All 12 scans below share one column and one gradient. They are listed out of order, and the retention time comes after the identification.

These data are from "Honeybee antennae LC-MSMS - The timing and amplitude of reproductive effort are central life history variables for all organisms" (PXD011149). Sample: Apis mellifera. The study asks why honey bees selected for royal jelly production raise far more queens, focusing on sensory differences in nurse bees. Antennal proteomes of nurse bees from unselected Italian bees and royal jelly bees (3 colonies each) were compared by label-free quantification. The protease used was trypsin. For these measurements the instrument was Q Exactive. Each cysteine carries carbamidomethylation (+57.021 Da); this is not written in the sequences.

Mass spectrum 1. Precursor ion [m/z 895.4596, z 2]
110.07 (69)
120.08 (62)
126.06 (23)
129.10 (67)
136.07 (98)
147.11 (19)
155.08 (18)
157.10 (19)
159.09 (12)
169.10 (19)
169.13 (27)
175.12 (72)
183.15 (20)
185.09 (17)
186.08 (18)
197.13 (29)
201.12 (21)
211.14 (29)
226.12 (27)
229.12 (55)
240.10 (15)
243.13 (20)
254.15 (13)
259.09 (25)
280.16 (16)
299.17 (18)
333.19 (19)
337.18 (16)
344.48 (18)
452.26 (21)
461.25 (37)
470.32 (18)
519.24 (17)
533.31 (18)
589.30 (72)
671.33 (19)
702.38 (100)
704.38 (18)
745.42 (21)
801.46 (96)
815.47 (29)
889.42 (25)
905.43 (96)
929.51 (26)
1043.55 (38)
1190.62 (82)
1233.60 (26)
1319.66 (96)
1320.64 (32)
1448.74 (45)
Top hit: LDIEEFNNLLQQASR
Match confidence: 0.99
Lower-ranked matches: none found
Assignments: 120.08 = imm(F); 175.12 = y1; 201.12 = a2; 229.12 = b2; 243.13 = internal IE; 259.09 = internal EE; 333.19 = y3; 461.25 = y4; 589.30 = y5; 702.38 = y6; 815.47 = y7; 929.51 = y8; 1043.55 = y9; 1190.62 = y10; 1319.66 = y11
Recorded at 94.6 min

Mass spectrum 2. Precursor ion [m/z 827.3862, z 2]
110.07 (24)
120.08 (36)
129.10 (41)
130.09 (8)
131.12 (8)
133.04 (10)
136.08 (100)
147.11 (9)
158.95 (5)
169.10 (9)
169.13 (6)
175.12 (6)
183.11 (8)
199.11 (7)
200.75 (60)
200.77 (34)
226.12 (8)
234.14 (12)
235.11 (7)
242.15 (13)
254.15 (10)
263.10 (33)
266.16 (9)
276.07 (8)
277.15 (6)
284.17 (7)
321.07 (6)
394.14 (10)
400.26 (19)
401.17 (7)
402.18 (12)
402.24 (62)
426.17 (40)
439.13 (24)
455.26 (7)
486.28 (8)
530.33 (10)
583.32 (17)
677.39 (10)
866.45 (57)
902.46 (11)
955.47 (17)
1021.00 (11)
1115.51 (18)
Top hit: FDYLCDYFKPASK
Match confidence: 0.99
Lower-ranked matches: none found
Assignments: 120.08 = imm(F); 129.10 = y1-H2O; 130.09 = y1-NH3; 133.04 = imm(C(cam)); 136.08 = imm(Y); 147.11 = y1; 169.10 = internal PA; 234.14 = y2; 235.11 = a2; 263.10 = b2; 276.07 = internal CD; 277.15 = internal YL; 402.24 = y4; 426.17 = b3; 439.13 = internal CDY; 530.33 = y5; 677.39 = y6; 955.47 = y8; 1115.51 = y9
Recorded at 61.1 min

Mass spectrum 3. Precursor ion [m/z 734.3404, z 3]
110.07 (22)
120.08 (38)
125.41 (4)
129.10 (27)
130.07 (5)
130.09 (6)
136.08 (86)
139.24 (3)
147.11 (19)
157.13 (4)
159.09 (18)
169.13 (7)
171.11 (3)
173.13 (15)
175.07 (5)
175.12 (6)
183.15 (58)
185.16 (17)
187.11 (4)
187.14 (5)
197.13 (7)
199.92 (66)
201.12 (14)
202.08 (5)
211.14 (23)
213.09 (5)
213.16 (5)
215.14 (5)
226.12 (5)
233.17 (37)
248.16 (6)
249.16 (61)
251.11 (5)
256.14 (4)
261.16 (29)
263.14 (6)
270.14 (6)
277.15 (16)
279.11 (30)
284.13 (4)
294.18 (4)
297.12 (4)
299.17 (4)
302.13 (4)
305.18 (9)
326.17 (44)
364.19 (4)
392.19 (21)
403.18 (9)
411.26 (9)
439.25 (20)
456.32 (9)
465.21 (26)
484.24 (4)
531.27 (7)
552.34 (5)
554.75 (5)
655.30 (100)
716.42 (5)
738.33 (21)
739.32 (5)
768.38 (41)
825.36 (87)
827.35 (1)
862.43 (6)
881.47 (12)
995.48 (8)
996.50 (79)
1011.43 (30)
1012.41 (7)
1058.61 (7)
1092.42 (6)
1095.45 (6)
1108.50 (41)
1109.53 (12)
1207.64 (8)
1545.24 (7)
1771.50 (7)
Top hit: YLSSLDVSNNPWSCLCGTK
Match confidence: 0.99
Lower-ranked matches: none found
Assignments: 129.10 = y1-H2O; 130.09 = y1-NH3; 136.08 = imm(Y); 147.11 = y1; 159.09 = imm(W); 248.16 = y2; 249.16 = a2; 277.15 = b2; 302.13 = internal DVS; 305.18 = y3; 403.18 = internal SSLD; 465.21 = y4; 554.75 = y9++; 738.33 = y6; 825.36 = y7; 1011.43 = y8; 1108.50 = y9
Recorded at 76.2 min

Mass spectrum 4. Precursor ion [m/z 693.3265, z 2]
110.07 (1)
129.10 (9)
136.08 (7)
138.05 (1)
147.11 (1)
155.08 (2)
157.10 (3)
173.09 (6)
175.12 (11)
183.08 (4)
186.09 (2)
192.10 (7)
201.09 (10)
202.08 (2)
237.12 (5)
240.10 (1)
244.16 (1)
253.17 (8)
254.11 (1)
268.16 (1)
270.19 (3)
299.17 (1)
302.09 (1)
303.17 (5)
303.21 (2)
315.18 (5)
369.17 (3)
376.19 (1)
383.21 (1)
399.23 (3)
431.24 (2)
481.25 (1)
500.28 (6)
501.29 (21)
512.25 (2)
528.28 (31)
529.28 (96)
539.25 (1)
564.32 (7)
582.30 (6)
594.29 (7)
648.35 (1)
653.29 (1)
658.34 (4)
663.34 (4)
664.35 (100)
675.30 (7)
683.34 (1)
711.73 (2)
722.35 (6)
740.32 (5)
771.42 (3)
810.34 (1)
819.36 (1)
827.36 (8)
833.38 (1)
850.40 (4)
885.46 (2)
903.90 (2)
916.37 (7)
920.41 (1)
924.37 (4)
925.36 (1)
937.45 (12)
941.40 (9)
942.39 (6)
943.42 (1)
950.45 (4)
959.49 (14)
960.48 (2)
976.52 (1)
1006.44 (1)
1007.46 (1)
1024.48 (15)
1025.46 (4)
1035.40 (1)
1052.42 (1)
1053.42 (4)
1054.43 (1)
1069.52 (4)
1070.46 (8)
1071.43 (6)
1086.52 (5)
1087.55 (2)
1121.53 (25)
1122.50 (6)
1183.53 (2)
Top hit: YTPSSQQYQQR
Match confidence: 0.99
Lower-ranked matches: none found
Assignments: 136.08 = imm(Y); 175.12 = y1; 237.12 = a2; 303.17 = y2; 431.24 = y3; 594.29 = y4; 722.35 = y5; 833.38 = y6-NH3; 920.41 = y7-NH3; 937.45 = y7; 1007.46 = y8-NH3; 1024.48 = y8; 1121.53 = y9
Recorded at 10.9 min

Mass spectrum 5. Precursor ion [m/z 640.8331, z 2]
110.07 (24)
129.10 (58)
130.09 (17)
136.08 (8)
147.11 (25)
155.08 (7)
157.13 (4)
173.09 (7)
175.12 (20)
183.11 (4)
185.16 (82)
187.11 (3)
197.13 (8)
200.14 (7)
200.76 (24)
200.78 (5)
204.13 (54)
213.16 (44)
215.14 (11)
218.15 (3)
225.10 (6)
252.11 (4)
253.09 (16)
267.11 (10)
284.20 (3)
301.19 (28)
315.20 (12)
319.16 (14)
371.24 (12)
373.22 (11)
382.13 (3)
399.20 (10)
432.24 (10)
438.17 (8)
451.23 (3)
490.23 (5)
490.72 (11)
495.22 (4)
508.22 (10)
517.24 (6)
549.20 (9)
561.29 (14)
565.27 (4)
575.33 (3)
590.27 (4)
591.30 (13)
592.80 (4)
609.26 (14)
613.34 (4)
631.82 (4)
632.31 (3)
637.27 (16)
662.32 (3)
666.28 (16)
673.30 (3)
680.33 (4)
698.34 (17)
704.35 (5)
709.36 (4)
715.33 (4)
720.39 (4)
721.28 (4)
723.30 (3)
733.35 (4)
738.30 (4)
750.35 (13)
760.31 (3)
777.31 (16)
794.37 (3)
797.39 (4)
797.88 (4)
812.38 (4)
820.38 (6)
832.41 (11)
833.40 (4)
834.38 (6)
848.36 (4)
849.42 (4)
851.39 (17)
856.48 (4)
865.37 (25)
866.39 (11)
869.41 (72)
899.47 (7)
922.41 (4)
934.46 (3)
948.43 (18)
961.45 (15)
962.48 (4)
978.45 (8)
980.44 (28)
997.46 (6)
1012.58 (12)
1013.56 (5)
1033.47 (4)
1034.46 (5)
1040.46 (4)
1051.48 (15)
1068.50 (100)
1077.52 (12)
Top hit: VLAQGNHELDGK
Match confidence: 0.99
Lower-ranked matches: none found
Assignments: 110.07 = imm(H); 129.10 = y1-H2O; 130.09 = y1-NH3; 147.11 = y1; 185.16 = a2; 187.11 = y2-NH3; 204.13 = y2; 213.16 = b2; 252.11 = internal NH; 267.11 = internal HE; 284.20 = b3; 319.16 = y3; 432.24 = y4; 438.17 = internal GNHE; 490.23 = y9-H2O++; 490.72 = y9-NH3++; 495.22 = internal HELD; 561.29 = y5; 591.30 = y11++; 631.82 = p-H2O++; 680.33 = y6-H2O; 698.34 = y6; 720.39 = b7; 794.37 = y7-H2O; 812.38 = y7; 849.42 = b8; 851.39 = y8-H2O; 869.41 = y8; 980.44 = y9-NH3; 997.46 = y9; 1051.48 = y10-NH3; 1068.50 = y10; 1077.52 = b10
Recorded at 10.8 min

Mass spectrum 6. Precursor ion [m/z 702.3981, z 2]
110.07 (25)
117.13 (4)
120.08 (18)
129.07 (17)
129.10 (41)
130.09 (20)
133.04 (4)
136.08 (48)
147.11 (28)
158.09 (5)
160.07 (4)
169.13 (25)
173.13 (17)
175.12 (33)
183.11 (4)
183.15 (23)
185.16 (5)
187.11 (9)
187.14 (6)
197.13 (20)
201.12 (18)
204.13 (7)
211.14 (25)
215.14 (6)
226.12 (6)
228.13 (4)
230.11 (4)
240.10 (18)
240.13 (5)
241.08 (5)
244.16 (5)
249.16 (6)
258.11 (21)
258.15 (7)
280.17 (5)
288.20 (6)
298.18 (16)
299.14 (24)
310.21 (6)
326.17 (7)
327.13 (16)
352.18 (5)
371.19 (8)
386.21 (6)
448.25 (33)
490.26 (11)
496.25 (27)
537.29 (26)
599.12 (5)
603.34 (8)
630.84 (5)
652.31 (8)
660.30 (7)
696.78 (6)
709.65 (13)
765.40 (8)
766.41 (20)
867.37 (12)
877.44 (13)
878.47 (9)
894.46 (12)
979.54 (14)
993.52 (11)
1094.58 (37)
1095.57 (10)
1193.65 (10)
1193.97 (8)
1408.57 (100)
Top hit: LPVTVQYLSNAAK
Match confidence: 0.99
Lower-ranked matches: none found
Assignments: 129.10 = y1-H2O; 130.09 = y1-NH3; 136.08 = imm(Y); 147.11 = y1; 183.15 = a2; 201.12 = y2-NH3; 211.14 = b2; 280.17 = internal PVT-H2O; 298.18 = internal PVT; 310.21 = b3; 386.21 = y4-NH3; 490.26 = y5; 603.34 = y6; 766.41 = y7; 877.44 = y8-NH3; 894.46 = y8; 1094.58 = y10; 1193.65 = y11
Recorded at 46.4 min

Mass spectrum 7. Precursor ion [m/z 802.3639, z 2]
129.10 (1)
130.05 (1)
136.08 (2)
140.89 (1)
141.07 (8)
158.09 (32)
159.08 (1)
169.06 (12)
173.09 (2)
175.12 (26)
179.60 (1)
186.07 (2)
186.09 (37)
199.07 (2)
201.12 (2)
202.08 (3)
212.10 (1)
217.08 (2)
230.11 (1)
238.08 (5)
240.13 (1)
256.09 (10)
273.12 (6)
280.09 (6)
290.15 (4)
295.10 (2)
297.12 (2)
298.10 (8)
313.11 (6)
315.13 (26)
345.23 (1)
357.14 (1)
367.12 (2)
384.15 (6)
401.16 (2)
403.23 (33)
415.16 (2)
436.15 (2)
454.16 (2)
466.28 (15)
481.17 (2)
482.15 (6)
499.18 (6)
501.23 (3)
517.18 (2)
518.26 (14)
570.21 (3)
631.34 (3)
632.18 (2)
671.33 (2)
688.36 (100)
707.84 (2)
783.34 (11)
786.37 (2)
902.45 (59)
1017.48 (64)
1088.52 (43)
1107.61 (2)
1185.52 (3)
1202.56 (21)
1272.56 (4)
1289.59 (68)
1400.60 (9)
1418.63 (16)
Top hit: NAESNADVDGLDLDR
Match confidence: 0.99
Lower-ranked matches: none found
Assignments: 158.09 = a2; 169.06 = b2-NH3; 175.12 = y1; 186.09 = b2; 199.07 = internal ES-H2O; 202.08 = internal SN; 217.08 = internal ES; 273.12 = y2-NH3; 290.15 = y2; 297.12 = b3-H2O; 298.10 = b3-NH3; 315.13 = b3; 384.15 = b4-H2O; 401.16 = internal ADVD; 403.23 = y3; 499.18 = b5-NH3; 501.23 = y4-NH3; 518.26 = y4; 570.21 = b6-NH3; 631.34 = y5; 671.33 = y6-NH3; 688.36 = y6; 786.37 = y7-NH3; 902.45 = y8; 1017.48 = y9; 1088.52 = y10; 1202.56 = y11; 1272.56 = y12-NH3; 1289.59 = y12; 1418.63 = y13
Recorded at 31.8 min

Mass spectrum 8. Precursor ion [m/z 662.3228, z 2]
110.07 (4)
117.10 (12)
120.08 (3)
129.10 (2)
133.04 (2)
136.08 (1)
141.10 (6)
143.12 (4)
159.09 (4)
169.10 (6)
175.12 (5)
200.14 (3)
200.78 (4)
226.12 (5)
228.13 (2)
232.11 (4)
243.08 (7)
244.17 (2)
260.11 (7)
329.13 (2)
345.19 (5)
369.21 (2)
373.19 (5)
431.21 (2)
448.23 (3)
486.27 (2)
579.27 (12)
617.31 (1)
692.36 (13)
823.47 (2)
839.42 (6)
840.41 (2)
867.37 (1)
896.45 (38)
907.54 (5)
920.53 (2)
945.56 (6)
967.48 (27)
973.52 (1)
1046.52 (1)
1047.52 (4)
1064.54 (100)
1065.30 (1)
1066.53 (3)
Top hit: VCPAGFIMCIR
Match confidence: 0.99
Lower-ranked matches: none found
Assignments: 120.08 = imm(F); 133.04 = imm(C(cam)); 141.10 = internal PA-CO; 169.10 = internal PA; 175.12 = y1; 226.12 = internal PAG; 232.11 = a2; 260.11 = b2; 329.13 = internal CPA; 373.19 = internal PAGF; 431.21 = y3-NH3; 448.23 = y3; 486.27 = internal PAGFI; 579.27 = y4; 692.36 = y5; 839.42 = y6; 896.45 = y7; 967.48 = y8; 1047.52 = y9-NH3; 1064.54 = y9
Recorded at 63.1 min

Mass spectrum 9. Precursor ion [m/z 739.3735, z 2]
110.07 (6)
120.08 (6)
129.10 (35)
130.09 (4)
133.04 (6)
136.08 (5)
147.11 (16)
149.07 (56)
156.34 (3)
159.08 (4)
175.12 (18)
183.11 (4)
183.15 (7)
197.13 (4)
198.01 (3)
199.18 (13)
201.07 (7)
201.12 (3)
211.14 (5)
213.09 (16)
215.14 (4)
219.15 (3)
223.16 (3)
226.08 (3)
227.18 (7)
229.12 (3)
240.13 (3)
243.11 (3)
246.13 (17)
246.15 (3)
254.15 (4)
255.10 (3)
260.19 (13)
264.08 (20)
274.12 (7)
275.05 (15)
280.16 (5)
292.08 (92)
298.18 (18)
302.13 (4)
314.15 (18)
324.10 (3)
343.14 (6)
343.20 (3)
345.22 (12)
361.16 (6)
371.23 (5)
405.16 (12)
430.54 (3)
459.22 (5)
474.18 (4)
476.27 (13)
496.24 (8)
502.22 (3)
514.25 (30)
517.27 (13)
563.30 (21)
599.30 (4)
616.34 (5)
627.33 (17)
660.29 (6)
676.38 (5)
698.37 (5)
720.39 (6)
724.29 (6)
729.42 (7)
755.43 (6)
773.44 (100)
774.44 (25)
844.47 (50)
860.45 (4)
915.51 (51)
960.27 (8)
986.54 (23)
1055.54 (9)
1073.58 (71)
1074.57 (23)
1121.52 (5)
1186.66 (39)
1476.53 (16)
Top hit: MCISAAAPLSSEIK
Match confidence: 0.99
Lower-ranked matches: none found
Assignments: 129.10 = y1-H2O; 130.09 = y1-NH3; 133.04 = imm(C(cam)); 147.11 = y1; 159.08 = internal SA; 183.11 = internal IS-H2O; 183.15 = internal PL-CO; 201.12 = internal IS; 211.14 = internal PL; 240.13 = internal AAP; 246.13 = internal CI-CO; 260.19 = y2; 264.08 = a2; 274.12 = internal CI; 280.16 = internal PLS-H2O; 292.08 = b2; 298.18 = internal PLS; 343.20 = internal ISAA; 371.23 = y3-H2O; 405.16 = b3; 474.18 = b4-H2O; 476.27 = y4; 514.25 = internal PLSSE; 563.30 = y5; 627.33 = internal PLSSEI; 676.38 = y6; 755.43 = y7-H2O; 773.44 = y7; 844.47 = y8; 915.51 = y9; 986.54 = y10; 1073.58 = y11; 1186.66 = y12
Recorded at 45.3 min

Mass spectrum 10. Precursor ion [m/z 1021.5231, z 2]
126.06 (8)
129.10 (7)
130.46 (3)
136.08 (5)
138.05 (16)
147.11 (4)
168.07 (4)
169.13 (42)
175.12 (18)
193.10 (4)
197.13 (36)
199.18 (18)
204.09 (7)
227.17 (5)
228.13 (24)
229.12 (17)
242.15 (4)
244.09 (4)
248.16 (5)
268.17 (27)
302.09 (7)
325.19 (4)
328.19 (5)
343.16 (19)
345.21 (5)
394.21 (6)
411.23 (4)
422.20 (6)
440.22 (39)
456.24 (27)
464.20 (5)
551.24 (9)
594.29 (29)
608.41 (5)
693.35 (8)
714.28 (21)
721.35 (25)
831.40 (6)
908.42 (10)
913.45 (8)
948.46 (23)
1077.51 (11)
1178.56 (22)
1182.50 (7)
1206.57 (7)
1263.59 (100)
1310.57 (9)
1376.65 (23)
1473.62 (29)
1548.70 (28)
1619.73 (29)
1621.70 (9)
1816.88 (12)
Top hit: LIPVAGDIGEENLGLSSSDR
Match confidence: 0.99
Lower-ranked matches: none found
Assignments: 175.12 = y1; 199.18 = a2; 227.17 = b2; 228.13 = internal VAG; 244.09 = internal AGD; 268.17 = internal PVA; 343.16 = internal VAGD; 464.20 = y4; 551.24 = y5; 721.35 = y7; 908.42 = y18++; 948.46 = y9; 1077.51 = y10; 1206.57 = y11; 1263.59 = y12; 1376.65 = y13; 1548.70 = y15; 1619.73 = y16
Apparently also in the isolation window: IDVQIYQDDQMVSQMTK/2 at m/z 1021.48, with 229.12 = b2; 248.16 = y2; 328.19 = b3; 456.24 = b4; 594.29 = y5; 693.35 = y6; 1182.50 = y10; 1310.57 = y11; 1473.62 = y12
Recorded at 63.2 min

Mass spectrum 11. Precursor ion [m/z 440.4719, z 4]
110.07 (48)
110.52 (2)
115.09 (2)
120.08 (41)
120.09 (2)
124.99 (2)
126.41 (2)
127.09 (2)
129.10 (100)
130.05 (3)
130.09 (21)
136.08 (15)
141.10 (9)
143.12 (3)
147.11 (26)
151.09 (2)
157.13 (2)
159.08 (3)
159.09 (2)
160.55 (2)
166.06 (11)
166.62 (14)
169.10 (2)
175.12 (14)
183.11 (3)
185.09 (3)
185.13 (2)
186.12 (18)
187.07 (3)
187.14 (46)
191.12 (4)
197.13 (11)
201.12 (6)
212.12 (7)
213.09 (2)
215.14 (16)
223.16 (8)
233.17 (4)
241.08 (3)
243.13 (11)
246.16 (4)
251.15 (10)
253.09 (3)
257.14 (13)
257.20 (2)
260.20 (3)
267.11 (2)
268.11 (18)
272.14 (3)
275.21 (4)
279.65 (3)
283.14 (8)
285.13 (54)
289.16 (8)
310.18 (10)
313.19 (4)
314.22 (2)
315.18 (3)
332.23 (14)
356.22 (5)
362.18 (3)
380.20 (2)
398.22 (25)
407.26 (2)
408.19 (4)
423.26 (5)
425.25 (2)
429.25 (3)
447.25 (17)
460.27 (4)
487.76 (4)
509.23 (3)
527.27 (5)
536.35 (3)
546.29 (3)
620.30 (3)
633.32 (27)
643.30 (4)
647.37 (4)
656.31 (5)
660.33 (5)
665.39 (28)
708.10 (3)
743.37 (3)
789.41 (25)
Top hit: FHIEEEGKGVGEDGKK
Match confidence: 0.99
Lower-ranked matches: none found
Assignments: 110.07 = imm(H); 120.08 = imm(F); 129.10 = y1-H2O; 130.09 = y1-NH3; 147.11 = y1; 159.08 = internal EG-CO; 166.62 = y3++; 186.12 = internal GK; 187.07 = internal EG; 215.14 = internal IE-CO; 223.16 = internal HI-CO; 243.13 = internal IE; 251.15 = internal HI; 257.14 = a2; 257.20 = y2-H2O; 275.21 = y2; 279.65 = y5-H2O++; 285.13 = b2; 314.22 = y3-H2O; 332.23 = y3; 398.22 = b3; 429.25 = y4-H2O; 447.25 = y4; 487.76 = y10++; 633.32 = y6; 656.31 = b5; 789.41 = y8
Recorded at 38.3 min

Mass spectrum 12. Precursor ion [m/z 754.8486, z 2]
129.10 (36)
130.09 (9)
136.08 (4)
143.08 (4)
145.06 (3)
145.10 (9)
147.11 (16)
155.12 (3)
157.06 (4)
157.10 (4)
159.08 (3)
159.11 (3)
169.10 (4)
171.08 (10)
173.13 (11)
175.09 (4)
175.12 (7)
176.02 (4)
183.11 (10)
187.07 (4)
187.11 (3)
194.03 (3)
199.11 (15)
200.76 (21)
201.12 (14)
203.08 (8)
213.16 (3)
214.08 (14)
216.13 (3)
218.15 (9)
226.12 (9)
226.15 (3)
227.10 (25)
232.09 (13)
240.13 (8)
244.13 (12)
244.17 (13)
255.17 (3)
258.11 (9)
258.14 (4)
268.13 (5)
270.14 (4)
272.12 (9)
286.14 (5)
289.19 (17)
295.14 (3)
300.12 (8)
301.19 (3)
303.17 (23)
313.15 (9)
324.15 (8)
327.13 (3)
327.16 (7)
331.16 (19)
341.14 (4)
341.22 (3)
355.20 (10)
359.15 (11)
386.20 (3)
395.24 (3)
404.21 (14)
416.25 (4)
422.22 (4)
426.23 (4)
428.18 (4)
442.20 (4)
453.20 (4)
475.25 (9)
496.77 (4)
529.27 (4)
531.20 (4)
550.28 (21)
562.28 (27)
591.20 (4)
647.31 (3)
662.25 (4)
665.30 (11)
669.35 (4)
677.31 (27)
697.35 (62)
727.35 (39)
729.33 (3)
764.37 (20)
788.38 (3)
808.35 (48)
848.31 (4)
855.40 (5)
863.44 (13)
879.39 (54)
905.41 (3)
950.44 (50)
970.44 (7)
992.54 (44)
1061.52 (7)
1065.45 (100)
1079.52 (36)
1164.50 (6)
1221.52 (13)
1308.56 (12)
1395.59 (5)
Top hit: ISSGVDAAMDSADAAK
Match confidence: 0.99
Lower-ranked matches: none found
Assignments: 129.10 = y1-H2O; 130.09 = y1-NH3; 147.11 = y1; 173.13 = a2; 183.11 = b2-H2O; 201.12 = b2; 214.08 = internal SSG-H2O; 218.15 = y2; 226.12 = internal SGV-H2O; 232.09 = internal SSG; 244.13 = internal SGV; 258.11 = internal DAA; 270.14 = b3-H2O; 272.12 = internal GVD; 286.14 = internal VDA; 289.19 = y3; 327.16 = b4-H2O; 331.16 = internal SSGV; 359.15 = internal SGVD; 386.20 = y4-H2O; 404.21 = y4; 426.23 = b5-H2O; 475.25 = y5; 562.28 = y6; 677.31 = y7; 808.35 = y8; 879.39 = y9; 950.44 = y10; 1065.45 = y11; 1164.50 = y12; 1221.52 = y13; 1308.56 = y14; 1395.59 = y15
Recorded at 22.5 min